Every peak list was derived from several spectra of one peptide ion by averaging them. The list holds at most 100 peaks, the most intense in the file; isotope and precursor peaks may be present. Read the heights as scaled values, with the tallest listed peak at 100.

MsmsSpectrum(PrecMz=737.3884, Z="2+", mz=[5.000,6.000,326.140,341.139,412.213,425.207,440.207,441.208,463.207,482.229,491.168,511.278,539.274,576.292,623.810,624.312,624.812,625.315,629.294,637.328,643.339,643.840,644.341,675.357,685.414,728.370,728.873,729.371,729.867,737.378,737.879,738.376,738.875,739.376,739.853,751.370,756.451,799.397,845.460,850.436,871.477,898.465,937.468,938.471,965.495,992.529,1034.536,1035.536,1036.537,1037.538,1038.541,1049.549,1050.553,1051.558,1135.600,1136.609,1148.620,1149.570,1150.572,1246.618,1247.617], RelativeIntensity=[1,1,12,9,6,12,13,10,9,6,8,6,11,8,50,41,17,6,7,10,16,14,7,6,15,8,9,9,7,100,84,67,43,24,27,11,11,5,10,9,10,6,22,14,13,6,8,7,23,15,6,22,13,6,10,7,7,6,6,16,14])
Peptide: TSHVGFGLVLGSDGK (99%)
Mods: none | Formula: C65H104N18O21 | Calculated mass: 1472.7623 Da | Intensity explained: 52% | Cleavages seen: 8 of 14
Fragment matches: 737.38 parent++; 737.88 parent++ isotope; 738.38 parent++ 2nd isotope; 738.88 parent++ 3rd isotope; 1049.55 y11+; 643.34 y13++; 643.84 y13++ isotope; 1050.55 y11+ isotope; 425.21 b4+; 326.14 b3+; 845.46 y9+; 728.87 parent-NH3++; 729.37 parent-NH3++ isotope; 463.21 y5+; 576.29 y6+; 728.37 parent-H2O++; 1148.62 y12+; 629.29 b6+; 644.34 y13++ 2nd isotope; 729.87 parent-NH3++ 2nd isotope; 898.47 b9+; 675.36 y7+; 1051.56 y11+ 2nd isotope; 482.23 b5+; 992.53 y10+; 799.40 b8+

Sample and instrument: Sample source (organism): Zea mays. The fragmentation method was CID.